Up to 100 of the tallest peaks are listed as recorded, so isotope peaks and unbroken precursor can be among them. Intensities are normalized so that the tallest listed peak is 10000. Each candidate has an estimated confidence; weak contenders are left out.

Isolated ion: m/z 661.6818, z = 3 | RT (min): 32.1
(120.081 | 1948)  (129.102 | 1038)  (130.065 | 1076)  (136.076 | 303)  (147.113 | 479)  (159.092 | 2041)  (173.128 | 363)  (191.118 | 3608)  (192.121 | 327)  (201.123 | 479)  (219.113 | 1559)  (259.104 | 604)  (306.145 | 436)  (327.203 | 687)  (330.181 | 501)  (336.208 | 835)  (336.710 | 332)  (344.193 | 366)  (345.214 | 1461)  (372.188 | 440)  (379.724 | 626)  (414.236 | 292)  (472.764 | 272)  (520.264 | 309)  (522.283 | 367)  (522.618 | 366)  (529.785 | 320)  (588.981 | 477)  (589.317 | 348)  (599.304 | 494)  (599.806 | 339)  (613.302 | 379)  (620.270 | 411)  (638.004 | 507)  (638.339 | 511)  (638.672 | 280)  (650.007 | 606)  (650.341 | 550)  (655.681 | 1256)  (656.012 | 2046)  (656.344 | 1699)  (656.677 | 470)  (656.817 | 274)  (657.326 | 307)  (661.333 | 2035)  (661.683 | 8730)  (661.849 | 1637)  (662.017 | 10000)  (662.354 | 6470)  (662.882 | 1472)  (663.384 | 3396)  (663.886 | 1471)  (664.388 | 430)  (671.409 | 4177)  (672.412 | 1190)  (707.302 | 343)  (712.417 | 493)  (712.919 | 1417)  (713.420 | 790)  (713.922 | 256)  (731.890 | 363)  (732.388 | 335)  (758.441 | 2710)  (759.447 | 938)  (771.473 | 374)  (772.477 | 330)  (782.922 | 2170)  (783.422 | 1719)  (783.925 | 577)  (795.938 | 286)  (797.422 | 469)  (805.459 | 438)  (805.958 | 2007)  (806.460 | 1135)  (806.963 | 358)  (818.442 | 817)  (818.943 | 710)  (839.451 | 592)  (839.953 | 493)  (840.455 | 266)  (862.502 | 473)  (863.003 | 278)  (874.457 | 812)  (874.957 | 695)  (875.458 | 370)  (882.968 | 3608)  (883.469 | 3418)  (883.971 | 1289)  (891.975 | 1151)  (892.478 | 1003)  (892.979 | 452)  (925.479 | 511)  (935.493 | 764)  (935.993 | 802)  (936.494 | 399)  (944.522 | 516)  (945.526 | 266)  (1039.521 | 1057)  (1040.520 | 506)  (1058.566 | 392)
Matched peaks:
y1+ +K	147.11
y3+ +PT	345.21
y6+ +PTK	671.41
y6++	336.21
y7+ +S	758.44
y7++	379.72
y8+ +W	944.52
y8++	472.76
y9+ +N	1058.57
y9++	529.79
y12++ +YLQ	731.89
y13++ +K	795.94
y14++ +S	839.45
y15++ +S	882.97
y15+++	588.98
y16+++ +F	638.00
b2+ +AF	219.11
b3+ +S	306.15
b7+	797.42
b8+ +Q	925.48
b9+ +N	1039.52
b9++	520.26
b10++ +W	613.30
b11++ +S	656.82
y1-H2O+	129.10
y3-H2O+	327.20
y15-NH3++	874.46
a2+	191.12
parent-H2O+++	655.68
parent-NH3+++	656.01
parent+++	661.68
internal SPTK	414.24
F immonium	120.08
Y immonium	136.08
W immonium	159.09
a2+ isotope	192.12
y6++ isotope	336.71
y15+++ isotope	589.32
y16+++ isotope	638.34
y16+++ 2nd isotope	638.67
parent-NH3+++ isotope	656.34
parent-NH3+++ 2nd isotope	656.68
parent+++ isotope	662.02
parent+++ 2nd isotope	662.35
y6+ isotope	672.41
y12++ isotope	732.39
y7+ isotope	759.45
y14++ isotope	839.95
y14++ 2nd isotope	840.46
y15-NH3++ isotope	874.96
y15-NH3++ 2nd isotope	875.46
y15++ isotope	883.47
y15++ 2nd isotope	883.97
y8+ isotope	945.53
b9+ isotope	1040.52
Sequence: AFSSKYLQNWSPTKPTK - high
Calculated monoisotopic mass: 1982.0262 Da; Bond coverage: 12 of 16; Measured neutral mass: 1982.024 Da; Order taken from the database: Y6-L7, P12-K14, P15-T16

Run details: Experimental condition: run type: standard. Fragmentation mode: HCD. The sample consists of synthetic peptides.